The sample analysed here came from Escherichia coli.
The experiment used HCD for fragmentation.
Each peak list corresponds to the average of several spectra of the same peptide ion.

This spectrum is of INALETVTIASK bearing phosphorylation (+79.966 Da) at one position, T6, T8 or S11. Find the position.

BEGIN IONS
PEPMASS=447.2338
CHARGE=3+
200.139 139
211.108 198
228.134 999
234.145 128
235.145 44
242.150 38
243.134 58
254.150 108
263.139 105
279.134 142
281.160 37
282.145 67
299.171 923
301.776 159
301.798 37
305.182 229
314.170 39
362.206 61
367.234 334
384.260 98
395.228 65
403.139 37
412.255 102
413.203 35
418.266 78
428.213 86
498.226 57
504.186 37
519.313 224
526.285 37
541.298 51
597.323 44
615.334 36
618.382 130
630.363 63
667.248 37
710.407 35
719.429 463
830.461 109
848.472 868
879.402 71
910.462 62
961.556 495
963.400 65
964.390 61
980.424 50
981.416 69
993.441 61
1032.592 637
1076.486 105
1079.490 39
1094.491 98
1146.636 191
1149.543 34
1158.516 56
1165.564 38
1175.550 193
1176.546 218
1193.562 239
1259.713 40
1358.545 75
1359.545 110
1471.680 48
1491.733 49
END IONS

T6 carries the modification: INALET(ph)VTIASK. Judged by y5 at 519.313 and y6 at 618.382, the fit is to T6 and not to T8. T6 fits y3 at 305.182, y5 at 519.313 and y6 at 618.382; the alternative, S11, fails to.

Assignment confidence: secure
Annotation: y2 at 234.15 | y3 at 305.18 | y4 at 418.27 | y5 at 519.31 | y6 at 618.38 | b2 at 228.13 | b3 at 299.17 | b4 at 412.26 | b5 at 541.30 | y8-H3PO4 at 830.46 | b2-NH3 at 211.11 | b3-H2O at 281.16 | b3-NH3 at 282.15 | b4-NH3 at 395.23 | b11-NH3 at 1176.55 | a2 at 200.14 | a4 at 384.26 | int LE at 243.13 | int ALE at 314.17 | int NALE at 428.21 | y2 13C at 235.15